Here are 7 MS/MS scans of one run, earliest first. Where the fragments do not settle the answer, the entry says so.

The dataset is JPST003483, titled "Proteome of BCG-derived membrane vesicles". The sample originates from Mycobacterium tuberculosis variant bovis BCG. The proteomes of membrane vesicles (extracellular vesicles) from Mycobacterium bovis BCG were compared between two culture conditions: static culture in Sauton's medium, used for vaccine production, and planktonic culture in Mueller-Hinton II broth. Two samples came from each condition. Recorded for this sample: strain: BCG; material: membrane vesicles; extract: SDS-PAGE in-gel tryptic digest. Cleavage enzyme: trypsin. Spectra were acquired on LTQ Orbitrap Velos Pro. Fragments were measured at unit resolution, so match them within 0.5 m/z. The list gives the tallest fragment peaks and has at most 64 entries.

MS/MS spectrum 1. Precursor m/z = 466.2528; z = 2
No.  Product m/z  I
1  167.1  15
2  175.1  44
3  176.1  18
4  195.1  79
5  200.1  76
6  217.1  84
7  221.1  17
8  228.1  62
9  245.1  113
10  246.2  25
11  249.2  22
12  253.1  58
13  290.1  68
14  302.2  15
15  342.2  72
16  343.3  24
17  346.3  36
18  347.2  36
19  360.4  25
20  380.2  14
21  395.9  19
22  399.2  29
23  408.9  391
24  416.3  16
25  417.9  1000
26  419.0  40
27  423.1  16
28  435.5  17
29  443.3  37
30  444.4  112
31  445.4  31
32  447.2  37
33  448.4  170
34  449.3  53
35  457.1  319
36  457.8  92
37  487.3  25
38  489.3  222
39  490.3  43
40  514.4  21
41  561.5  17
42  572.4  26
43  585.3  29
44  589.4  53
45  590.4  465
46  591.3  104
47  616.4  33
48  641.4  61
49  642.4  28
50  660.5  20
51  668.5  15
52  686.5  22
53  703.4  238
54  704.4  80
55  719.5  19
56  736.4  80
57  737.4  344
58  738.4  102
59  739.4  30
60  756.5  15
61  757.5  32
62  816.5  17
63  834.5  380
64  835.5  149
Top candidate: PPFTAATAR [99%]
Elemental formula: C42H66N12O12 | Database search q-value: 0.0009 | Organism: Mycobacterium tuberculosis | Measured neutral mass: 930.491 Da
Fragment assignments: 417.9 -> y8++, 590.4 -> y6, 408.9 -> y8-H2O++, 834.5 -> y8, 737.4 -> y7, 457.1 -> precursor-H2O++, 489.3 -> y5, 835.5 -> y8 iso1, 245.1 -> y5++, 591.3 -> y6 iso1, 738.4 -> y7 iso1, 195.1 -> b2, 342.2 -> b3, 228.1 -> y2-H2O, 175.1 -> y1, 490.3 -> y5 iso1, 443.3 -> b4, 347.2 -> y3, 757.5 -> b8, 585.3 -> b6, 572.4 -> y6-H2O, 246.2 -> y2, 686.5 -> b7, 514.4 -> b5

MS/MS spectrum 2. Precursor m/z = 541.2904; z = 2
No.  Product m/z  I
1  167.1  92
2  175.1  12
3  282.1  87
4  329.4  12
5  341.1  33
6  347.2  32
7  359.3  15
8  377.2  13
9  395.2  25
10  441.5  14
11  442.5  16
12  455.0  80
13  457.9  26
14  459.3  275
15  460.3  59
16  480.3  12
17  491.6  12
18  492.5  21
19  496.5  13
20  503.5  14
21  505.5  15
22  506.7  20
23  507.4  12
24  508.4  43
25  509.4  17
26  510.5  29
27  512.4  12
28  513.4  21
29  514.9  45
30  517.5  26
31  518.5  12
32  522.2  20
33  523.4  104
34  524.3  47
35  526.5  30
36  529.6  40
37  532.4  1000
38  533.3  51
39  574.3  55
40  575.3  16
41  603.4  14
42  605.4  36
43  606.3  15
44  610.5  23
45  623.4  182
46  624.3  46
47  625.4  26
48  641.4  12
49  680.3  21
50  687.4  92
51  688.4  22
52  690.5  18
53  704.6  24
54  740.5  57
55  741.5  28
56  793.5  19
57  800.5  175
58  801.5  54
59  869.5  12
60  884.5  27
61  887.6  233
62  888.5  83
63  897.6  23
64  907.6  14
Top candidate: H(cam)SLIDGINR [60%]; or (cam)-HSLIDGINR [30%]
Too few site-determining ions to place the modification firmly.
Organism: Mycobacterium tuberculosis | Measured neutral mass: 1080.566 Da
Fragment assignments for the first candidate: 532.4 -> precursor-H2O++, 459.3 -> y4, 887.6 -> y8, 623.4 -> b5, 800.5 -> y7, 687.4 -> y6, 167.1 -> a1, 282.1 -> b2, 888.5 -> y8 iso1, 460.3 -> y4 iso1, 574.3 -> y5, 801.5 -> y7 iso1, 624.3 -> b5 iso1, 508.4 -> b4, 605.4 -> b5-H2O, 395.2 -> b3, 688.4 -> y6 iso1, 680.3 -> b6, 793.5 -> b7, 509.4 -> b4 iso1, 575.3 -> y5 iso1, 606.3 -> b5-H2O iso1

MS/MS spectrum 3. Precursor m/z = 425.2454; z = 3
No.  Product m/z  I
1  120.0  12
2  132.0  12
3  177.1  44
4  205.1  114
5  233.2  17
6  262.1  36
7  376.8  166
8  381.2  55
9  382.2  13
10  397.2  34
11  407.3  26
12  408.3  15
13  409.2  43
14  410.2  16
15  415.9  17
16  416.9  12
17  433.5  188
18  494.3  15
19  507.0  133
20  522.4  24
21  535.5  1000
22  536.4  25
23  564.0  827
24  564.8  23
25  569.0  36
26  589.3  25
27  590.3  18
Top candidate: FGGFIPGIRPGR [90%]
Elemental formula: C60H92N18O13 | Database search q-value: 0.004 | Organism: Mycobacterium tuberculosis | Measured neutral mass: 1272.714 Da
Fragment assignments: 535.5 -> y10++, 564.0 -> y11++, 433.5 -> y8++, 376.8 -> y7++, 507.0 -> y9++, 205.1 -> b2, 381.2 -> a4, 177.1 -> a2, 409.2 -> b4, 262.1 -> b3, 522.4 -> b5, 410.2 -> b4 iso1

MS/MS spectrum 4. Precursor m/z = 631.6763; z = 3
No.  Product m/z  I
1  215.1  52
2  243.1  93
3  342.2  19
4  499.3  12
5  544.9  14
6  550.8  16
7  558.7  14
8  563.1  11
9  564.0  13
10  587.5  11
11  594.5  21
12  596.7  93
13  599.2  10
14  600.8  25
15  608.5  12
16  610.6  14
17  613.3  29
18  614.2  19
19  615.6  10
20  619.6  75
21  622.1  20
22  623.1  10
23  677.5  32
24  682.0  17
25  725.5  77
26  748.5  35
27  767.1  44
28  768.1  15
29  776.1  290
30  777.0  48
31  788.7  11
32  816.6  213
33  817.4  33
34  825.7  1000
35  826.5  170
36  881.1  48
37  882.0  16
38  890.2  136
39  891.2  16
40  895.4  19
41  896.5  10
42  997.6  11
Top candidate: IEVTSTHAGTFANFVGLK with an M+1 precursor [90%]
Elemental formula: C86H134N22O26 | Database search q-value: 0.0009 | Organism: Mycobacterium tuberculosis | Measured neutral mass: 1892.007 Da (M+1 peak)
Fragment assignments: 825.7 -> y16++, 776.1 -> y15++, 816.6 -> y16-H2O++ or b16++, 890.2 -> y17++, 243.1 -> b2, 725.5 -> y14++, 215.1 -> a2, 881.1 -> y17-H2O++, 767.1 -> y15-H2O++, 748.5 -> y7, 677.5 -> y6, 613.3 -> b6-H2O

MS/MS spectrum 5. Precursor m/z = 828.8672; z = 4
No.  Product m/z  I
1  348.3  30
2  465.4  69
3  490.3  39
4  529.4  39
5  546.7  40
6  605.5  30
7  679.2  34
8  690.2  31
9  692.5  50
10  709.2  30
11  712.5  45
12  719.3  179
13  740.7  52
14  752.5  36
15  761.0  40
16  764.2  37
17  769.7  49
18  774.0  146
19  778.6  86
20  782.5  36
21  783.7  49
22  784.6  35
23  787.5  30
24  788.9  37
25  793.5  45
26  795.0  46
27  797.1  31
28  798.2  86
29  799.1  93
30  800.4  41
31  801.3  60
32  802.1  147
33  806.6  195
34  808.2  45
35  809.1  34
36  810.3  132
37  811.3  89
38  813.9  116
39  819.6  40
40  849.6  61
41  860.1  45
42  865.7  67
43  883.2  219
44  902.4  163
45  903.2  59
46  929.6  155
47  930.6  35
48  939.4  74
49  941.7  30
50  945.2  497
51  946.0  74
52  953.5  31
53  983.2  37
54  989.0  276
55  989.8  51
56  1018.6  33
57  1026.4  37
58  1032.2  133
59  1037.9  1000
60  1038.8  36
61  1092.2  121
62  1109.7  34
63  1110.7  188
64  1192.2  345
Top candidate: SIFMWTAAPHAEYDHDFAEYPLNDNNSR with an M+1 precursor [90%]
Elemental formula: C148H203N39O47S | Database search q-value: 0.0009 | Organism: Mycobacterium tuberculosis | Measured neutral mass: 3311.440 Da (M+1 peak)
Fragment assignments: 1037.9 -> y26+++, 945.2 -> y24+++, 1192.2 -> b20++, 989.0 -> y25+++, 883.2 -> y23+++, 1110.7 -> b19++, 719.3 -> y6, 929.6 -> y8, 802.1 -> b14-H2O++ or y20+++, 490.3 -> y4, 930.6 -> y8 iso1, 348.3 -> b3

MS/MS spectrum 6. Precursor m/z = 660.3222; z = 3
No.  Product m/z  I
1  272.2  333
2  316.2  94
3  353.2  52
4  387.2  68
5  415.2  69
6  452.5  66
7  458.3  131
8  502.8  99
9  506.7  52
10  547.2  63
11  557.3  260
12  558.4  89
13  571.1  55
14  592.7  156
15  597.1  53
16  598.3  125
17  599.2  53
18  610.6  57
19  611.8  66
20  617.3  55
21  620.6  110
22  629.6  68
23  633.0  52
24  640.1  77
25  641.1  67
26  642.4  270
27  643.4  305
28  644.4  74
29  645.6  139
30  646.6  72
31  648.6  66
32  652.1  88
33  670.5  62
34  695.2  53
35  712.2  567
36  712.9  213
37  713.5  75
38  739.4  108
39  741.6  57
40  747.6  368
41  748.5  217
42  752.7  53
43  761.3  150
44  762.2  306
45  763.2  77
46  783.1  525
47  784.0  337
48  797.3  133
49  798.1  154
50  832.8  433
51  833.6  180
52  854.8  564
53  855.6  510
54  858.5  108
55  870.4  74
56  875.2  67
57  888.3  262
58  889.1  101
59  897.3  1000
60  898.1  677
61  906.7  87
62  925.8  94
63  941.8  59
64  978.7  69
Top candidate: SVEVAAPAAELFAIVADPR with an iron(III) ion in place of three protons (+52.911 Da); the site is not settled [90%]
Organism: Mycobacterium tuberculosis | Measured neutral mass: 1977.945 Da
Fragment assignments: 897.3 -> y17++, 712.2 -> y13++ or b14++, 854.8 -> b17++, 783.1 -> y15++, 832.8 -> y16++, 747.6 -> y14++, 272.2 -> y2, 557.3 -> y5 or b6, 592.7 -> y10++, 761.3 -> b15++, 797.3 -> b16++, 458.3 -> y4, 316.2 -> b3, 870.4 -> y8-H2O, 415.2 -> b4, 387.2 -> y3, 670.5 -> y6, 741.6 -> y7

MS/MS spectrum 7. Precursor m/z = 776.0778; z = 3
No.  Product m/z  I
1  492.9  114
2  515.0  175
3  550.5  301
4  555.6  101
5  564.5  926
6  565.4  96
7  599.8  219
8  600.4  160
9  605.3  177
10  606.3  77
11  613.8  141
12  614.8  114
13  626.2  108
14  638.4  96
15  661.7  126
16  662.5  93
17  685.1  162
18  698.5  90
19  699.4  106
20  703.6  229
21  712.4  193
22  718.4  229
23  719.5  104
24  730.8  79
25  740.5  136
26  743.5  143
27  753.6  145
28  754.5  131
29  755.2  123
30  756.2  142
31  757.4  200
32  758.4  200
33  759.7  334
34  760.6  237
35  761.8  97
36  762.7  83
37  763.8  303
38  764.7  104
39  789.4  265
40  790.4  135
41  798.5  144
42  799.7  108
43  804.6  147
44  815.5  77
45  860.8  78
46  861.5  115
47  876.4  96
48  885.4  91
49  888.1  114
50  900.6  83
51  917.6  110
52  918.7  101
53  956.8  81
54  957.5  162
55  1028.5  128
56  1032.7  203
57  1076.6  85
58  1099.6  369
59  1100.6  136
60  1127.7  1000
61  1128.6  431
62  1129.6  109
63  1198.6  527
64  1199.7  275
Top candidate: VDPTNVM(ox)ALAAVPLQALDDLSR with an M+1 precursor [90%]
Elemental formula: C100H169N27O34S | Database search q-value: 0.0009 | Organism: Mycobacterium tuberculosis | Measured neutral mass: 2325.212 Da (M+1 peak)
Fragment assignments: 1127.7 -> y10, 564.5 -> y10++, 1198.6 -> b12, 1128.6 -> y10 iso1, 1099.6 -> b11, 550.5 -> b11++, 1199.7 -> b12 iso1, 789.4 -> y7, 718.4 -> y6, 599.8 -> b12++, 1032.7 -> b20++, 605.3 -> y5, 957.5 -> b9, 685.1 -> y13++, 804.6 -> b16++, 613.8 -> y11++, 1100.6 -> b11 iso1, 790.4 -> y7 iso1, 1028.5 -> b10, 917.6 -> y8, 626.2 -> b6, 719.5 -> y6 iso1, 860.8 -> b17++, 606.3 -> y5 iso1